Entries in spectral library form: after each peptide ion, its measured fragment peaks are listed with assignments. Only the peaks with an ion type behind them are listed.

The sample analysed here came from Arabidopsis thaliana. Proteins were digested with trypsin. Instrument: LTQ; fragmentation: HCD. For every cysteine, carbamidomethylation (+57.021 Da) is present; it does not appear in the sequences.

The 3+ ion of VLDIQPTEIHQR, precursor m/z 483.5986
101.071 (36) [immonium Q];
110.071 (6) [immonium H];
171.112 (6) [internal PT-CO];
175.119 (19) [y_1];
185.164 (100) [a_2];
199.106 (3) [internal PT];
201.123 (70) [internal LD-CO];
213.159 (23) [b_2];
229.117 (32) [internal LD];
242.150 (14) [internal IQ];
303.175 (11) [y_2];
328.185 (20) [b_3];
357.174 (7) [internal DIQ];
440.236 (20) [y_3];
440.733 (39) [y_7++];
495.758 (34) [y_8-H2O++];
496.253 (39) [y_8-NH3++];
553.319 (16) [y_4];
682.360 (9) [y_5];
783.400 (17) [y_6];
862.445 (6) [y_7-H2O];
863.435 (4) [y_7-NH3];
880.459 (100) [y_7];
991.487 (6) [y_8-NH3];
1008.515 (7) [y_8]
Confidence: 99%

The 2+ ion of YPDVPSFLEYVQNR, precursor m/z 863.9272
101.071 (2) [immonium Q];
120.081 (11) [immonium F];
136.076 (28) [immonium Y];
157.097 (4) [internal PS-CO];
175.119 (7) [y_1];
185.092 (7) [internal PS];
213.087 (42) [internal PD];
233.128 (16) [a_2];
261.123 (13) [b_2];
261.158 (2) [internal FL];
263.138 (4) [internal YV];
266.150 (3) [internal VPS-H2O];
284.160 (11) [internal VPS];
289.161 (3) [y_2];
312.155 (45) [internal PDV];
314.147 (3) [internal PSF-H2O];
332.159 (4) [internal PSF];
358.137 (4) [b_3-H2O];
376.150 (83) [b_3];
417.217 (5) [y_3];
445.241 (2) [internal PSFL];
447.223 (59) [a_4];
475.218 (31) [b_4];
516.290 (5) [y_4];
574.288 (3) [internal PSFLE];
626.819 (11) [y_10++];
676.354 (2) [y_11++];
679.350 (12) [y_5];
737.347 (2) [internal PSFLEY];
782.394 (3) [y_13++];
808.394 (11) [y_6];
921.478 (10) [y_7];
1068.550 (6) [y_8];
1155.577 (10) [y_9];
1234.614 (3) [y_10-H2O];
1235.609 (5) [y_10-NH3];
1252.630 (100) [y_10];
1351.698 (4) [y_11];
1466.729 (7) [y_12]
Confidence: 99%